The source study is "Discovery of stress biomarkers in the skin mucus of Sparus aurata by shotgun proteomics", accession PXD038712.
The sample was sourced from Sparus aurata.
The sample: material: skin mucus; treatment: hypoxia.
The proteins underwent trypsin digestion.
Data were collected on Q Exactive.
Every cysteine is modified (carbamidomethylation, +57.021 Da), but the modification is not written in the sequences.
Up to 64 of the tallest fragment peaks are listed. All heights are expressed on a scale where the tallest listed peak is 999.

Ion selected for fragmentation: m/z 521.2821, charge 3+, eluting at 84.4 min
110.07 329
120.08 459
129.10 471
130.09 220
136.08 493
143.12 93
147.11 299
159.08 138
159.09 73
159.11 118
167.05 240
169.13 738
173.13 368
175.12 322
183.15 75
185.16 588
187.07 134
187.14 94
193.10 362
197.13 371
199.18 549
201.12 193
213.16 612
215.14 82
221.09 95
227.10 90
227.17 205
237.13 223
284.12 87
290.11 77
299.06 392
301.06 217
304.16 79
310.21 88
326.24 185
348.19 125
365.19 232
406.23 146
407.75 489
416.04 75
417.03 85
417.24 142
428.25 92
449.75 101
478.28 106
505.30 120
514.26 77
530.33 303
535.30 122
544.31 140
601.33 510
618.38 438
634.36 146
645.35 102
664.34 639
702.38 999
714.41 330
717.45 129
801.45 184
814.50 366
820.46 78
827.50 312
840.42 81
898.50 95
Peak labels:
175.12 y1 +R
304.16 y2 +E
417.24 y3 +L
530.33 y4 +L
645.35 y5 +D
702.38 y6 +G
801.45 y7 +V
898.50 y8 +P
449.75 y8^2
237.13 b2 +VH
365.19 b3 +Q
478.28 b4 +L
535.30 b5 +G
664.34 b6 +E
284.12 GEP internal
110.07 immonium H
Candidate: VHQLGEPVGDLLER [confident]
PTMs: none | Elemental formula: C68H112N20O22 | Theoretical neutral mass: 1560.8260 Da | Share of listed intensity explained: 26% | Bond coverage: 12 of 13 | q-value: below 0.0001 | Source protein: Tripartite motif containing 25 (trim25, A0A671TFY1) | Protein's organism: Sparus aurata | Measured neutral mass: 1560.824 Da | Order taken from the database: V1-H2
Looks chimeric with: VLLLGPVGSGK (2+, m/z 520.33): y1 147.11, b2 213.16, b3 326.24, y4 348.19, y6 544.31, y7 601.33, y8 714.41, y9 827.50